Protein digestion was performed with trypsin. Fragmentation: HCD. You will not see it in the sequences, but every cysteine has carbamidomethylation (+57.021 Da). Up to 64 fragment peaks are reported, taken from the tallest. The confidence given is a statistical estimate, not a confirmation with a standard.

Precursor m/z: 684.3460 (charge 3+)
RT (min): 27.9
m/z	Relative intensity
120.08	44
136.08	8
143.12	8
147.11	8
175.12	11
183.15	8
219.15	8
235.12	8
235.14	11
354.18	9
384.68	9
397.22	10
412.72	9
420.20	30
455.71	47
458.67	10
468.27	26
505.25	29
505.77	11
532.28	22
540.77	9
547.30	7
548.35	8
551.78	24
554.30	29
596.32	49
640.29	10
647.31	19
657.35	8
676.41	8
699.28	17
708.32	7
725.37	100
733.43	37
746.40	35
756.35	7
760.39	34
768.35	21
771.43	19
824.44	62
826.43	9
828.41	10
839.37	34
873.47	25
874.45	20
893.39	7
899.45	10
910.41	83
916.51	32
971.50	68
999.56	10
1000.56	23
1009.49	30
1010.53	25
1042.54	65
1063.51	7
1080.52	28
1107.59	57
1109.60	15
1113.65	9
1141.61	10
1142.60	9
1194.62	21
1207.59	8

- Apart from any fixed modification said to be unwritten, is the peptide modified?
  Yes. The peptide carries the following: carbamylation on the N-terminus and oxidation on M1.

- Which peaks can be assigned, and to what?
  y1 +R 175.12, y4 +GHV 468.27, y5 +Q 596.32, y6 +E 725.37, y7 +V 824.44, y7^2 412.72, y8 +F 971.50, y9 +A 1042.54, y10 +V 1141.61, b5 640.29, b6 +Q 768.35, b6^2 384.68, b7 +A 839.37, b7^2 420.20, b8 +A 910.41, b8^2 455.71, b9 +V 1009.49, b9^2 505.25, b10 +A 1080.52, b10^2 540.77, y6-18^2 354.18, y11-18 1194.62, b8-17 893.39, b10-17 1063.51, immonium F 120.08

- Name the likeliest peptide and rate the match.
  - [Carbamyl]-M[Oxidation]AQHLQAAVAFVEQGHVR (confidence 99%)

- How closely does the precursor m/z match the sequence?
  The calculated m/z is 684.3462, so the error is -0.2 ppm.

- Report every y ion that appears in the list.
  y1, y4, y5, y6, y7, y8, y9 and y10.

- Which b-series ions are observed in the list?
  b5, b6, b7, b8, b9 and b10.

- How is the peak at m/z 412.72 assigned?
  You are looking at y7^2 at m/z 412.72, which corresponds to the last 7 residues (VEQGHVR), charge 2+.